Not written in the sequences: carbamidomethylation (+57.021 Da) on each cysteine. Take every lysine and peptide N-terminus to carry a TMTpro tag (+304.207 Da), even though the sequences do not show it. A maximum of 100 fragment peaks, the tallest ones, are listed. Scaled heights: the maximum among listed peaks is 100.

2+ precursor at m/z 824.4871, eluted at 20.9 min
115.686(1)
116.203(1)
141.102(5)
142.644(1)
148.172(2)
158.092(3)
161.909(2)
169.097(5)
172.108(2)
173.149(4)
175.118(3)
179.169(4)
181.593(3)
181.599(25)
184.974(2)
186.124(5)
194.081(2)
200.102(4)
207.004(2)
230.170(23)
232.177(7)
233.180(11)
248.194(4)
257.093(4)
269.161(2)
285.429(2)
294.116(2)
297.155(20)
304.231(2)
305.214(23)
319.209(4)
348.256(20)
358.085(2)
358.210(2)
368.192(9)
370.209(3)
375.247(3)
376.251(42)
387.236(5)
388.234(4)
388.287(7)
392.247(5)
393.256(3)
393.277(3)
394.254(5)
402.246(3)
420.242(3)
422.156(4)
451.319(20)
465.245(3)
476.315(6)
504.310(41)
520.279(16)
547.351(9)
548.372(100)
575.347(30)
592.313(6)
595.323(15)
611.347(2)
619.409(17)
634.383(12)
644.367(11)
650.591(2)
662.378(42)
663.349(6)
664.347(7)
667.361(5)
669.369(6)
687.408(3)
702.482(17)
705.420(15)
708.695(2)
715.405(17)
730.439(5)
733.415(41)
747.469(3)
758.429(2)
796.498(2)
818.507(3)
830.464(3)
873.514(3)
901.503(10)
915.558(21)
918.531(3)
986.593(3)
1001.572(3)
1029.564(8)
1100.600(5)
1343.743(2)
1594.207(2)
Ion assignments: {"451.319": "y1 +K", "548.372": "y2 +P", "619.409": "y3 +A", "747.469": "y4 +Q", "818.507": "y5 +A", "915.558": "y6 +P", "986.593": "y7 +A", "376.251": "b1 +A", "504.310": "b2 +Q", "575.347": "b3 +A", "662.378": "b4 +S", "733.415": "b5 +A", "830.464": "b6 +P", "901.503": "b7 +A", "1029.564": "b8 +Q", "1100.600": "b9 +A", "730.439": "y4-NH3", "644.367": "b4-H2O", "715.405": "b5-H2O", "348.256": "a1", "476.315": "a2", "547.351": "a3", "634.383": "a4", "705.420": "a5", "873.514": "a7", "1001.572": "a8", "141.102": "internal AP-CO", "169.097": "internal AP", "172.108": "internal QA-CO", "200.102": "internal QA", "297.155": "internal PAQ", "368.192": "internal APAQ", "465.245": "internal PAQAP", "305.214": "whole tag"}
Possible sequences:
* AQASAPAQAPK (confident)
Modified residues: only the fixed ones
Monoisotopic mass: 1646.9601 Da
Bonds covered: 10 of 10
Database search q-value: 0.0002
Species: Mus musculus
Neutral mass: 1646.960 Da
Residues whose order the peaks leave open: none

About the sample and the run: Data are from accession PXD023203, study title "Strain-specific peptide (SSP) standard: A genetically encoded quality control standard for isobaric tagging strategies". The sample derives from Mus musculus. Recorded for this sample: material: liver; mixed channels: liver from 8 mouse strains (129S1/SvImJ, A/J, C57BL/6J, CAST/EiJ, NOD/ShiLtJ, NZO/HlLtJ, PWK/PhJ, WSB/EiJ). The enzyme used for digestion was trypsin. The instrument in this experiment was Orbitrap Eclipse; ions were fragmented by HCD.